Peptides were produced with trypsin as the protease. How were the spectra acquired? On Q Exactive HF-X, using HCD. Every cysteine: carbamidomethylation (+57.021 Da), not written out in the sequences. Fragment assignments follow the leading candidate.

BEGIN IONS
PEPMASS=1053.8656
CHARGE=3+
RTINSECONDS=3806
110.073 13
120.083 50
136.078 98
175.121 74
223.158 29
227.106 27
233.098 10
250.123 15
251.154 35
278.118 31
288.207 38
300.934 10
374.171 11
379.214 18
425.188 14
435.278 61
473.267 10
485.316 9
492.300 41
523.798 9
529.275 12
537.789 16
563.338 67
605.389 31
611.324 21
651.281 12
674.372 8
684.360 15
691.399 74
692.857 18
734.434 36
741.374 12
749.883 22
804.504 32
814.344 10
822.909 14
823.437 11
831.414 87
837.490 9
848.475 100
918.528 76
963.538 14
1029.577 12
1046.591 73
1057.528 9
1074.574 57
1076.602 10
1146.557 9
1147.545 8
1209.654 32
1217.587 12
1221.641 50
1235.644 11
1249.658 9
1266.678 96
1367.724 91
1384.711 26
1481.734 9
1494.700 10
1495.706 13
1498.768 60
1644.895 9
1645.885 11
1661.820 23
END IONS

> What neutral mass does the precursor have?
3158.575 Da, calculated as (m/z − 1.00728) × 3.

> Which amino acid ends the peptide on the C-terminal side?
It is arginine (R).

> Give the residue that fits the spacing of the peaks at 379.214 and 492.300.
The two peaks differ by 113.086; this matches leucine or isoleucine (L/I), residue mass 113.084.

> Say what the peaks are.
y1 at 175.121 | y2 at 288.207 | y3 at 435.278 | y4 at 563.338 | y5 at 691.399 | y7 at 918.528 | y8 at 1046.591 | y8++ at 523.798 | y9 at 1209.654 | y10 at 1266.678 | y11 at 1367.724 | y11++ at 684.360 | y12 at 1498.768 | b2 at 251.154 | b4 at 379.214 | b5 at 492.300 | b6 at 605.389 | b7 at 734.434 | b8 at 848.475 | b9++ at 473.267 | b10 at 1074.574 | b10++ at 537.789 | b11 at 1221.641 | b11++ at 611.324 | b12 at 1384.711 | b12++ at 692.857 | b13++ at 749.883 | b14 at 1661.820 | b14++ at 831.414 | y5-NH3 at 674.372 | y10-NH3 at 1249.658 | y12-NH3++ at 741.374 | y13-NH3++ at 822.909 | y18-H2O++ at 1147.545 | b10-NH3++ at 529.275 | b13-NH3 at 1481.734 | a2 at 223.158 | int. PE at 227.106 | int. MT at 233.098 | int. YN-CO at 250.123 | int. YN at 278.118 | int. FYN at 425.188 | imm. H at 110.073 | imm. F at 120.083 | imm. Y at 136.078

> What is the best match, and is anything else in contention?
#1 HIGAIIENPEFYNYMTGYQNLQQFLR (99%)